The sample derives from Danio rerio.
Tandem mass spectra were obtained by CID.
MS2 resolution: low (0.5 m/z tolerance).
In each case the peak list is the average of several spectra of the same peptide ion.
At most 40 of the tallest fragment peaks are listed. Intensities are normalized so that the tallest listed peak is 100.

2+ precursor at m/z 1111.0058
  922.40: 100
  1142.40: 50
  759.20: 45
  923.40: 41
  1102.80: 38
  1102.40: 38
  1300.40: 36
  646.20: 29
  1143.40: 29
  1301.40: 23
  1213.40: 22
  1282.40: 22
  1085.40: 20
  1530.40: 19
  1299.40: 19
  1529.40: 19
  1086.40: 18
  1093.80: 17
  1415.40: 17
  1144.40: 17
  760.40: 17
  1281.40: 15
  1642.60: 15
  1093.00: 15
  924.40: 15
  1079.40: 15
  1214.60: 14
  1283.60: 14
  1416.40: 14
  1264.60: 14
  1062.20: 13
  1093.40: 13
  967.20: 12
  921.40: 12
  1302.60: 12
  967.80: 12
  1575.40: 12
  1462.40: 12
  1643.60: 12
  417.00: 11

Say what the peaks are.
{"y3 +LER": 417.00, "y5 +ND": 646.20, "y6 +L": 759.20, "y7 +Y": 922.40, "y8 +Y": 1085.40, "y9 +G": 1142.40, "y10 +A": 1213.40, "y11 +S": 1300.40, "y12 +D": 1415.40, "y13 +N": 1529.40, "y14 +L": 1642.60, "y16²⁺ +YQ": 967.20, "b8": 921.40, "b10 +SA": 1079.40, "b12 +GY": 1299.40, "b13 +Y": 1462.40, "b14 +L": 1575.40, "b10-NH3": 1062.20, "b12-H2O": 1281.40, "b12-NH3 or y11-H2O": 1282.40, "precursor-NH3²⁺": 1102.80, "y7 iso1": 923.40, "y9 iso1": 1143.40, "y10 iso1": 1214.60, "y11 iso1": 1301.40, "y12 iso1": 1416.40, "y13 iso1": 1530.40, "y14 iso1": 1643.60}

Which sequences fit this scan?
  ASEYQLNDSAGYYLNDLER: 99%

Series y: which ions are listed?
y3, y5, y6, y7, y8, y9, y10, y11, y12, y13, y14 and y16.

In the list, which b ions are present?
b8, b10, b12, b13 and b14.

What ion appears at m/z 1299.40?
For m/z 1299.40, the assignment is b12: the first 12 residues (ASEYQLNDSAGY), charge 1+.